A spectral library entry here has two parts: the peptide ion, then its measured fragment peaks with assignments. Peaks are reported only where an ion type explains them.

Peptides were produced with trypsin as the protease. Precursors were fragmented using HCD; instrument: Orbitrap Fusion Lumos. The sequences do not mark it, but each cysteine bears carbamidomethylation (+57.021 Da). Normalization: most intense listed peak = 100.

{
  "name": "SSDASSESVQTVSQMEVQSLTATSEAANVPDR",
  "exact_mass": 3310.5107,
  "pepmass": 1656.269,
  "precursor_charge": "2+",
  "ms2": {"175.119": [56, "y1"],"387.199": [100, "y3"],"448.168": [11, "b5"],"486.267": [23, "y4"],"600.310": [25, "y5"],"646.231": [15, "b7-H2O"],"671.350": [28, "y6"],"733.264": [14, "b8-H2O"],"742.386": [37, "y7"],"832.333": [16, "b9-H2O"],"850.341": [11, "b9"],"871.430": [14, "y8"],"958.459": [38, "y9"],"1059.509": [46, "y10"],"1130.546": [43, "y11"],"1231.592": [61, "y12"],"1344.677": [25, "y13"],"1431.709": [54, "y14"],"1542.746": [18, "y15-NH3"],"1559.766": [44, "y15"],"1658.833": [30, "y16"],"1787.877": [22, "y17"],"1918.918": [21, "y18"],"2134.003": [34, "y20"]}
}
Match confidence: 0.99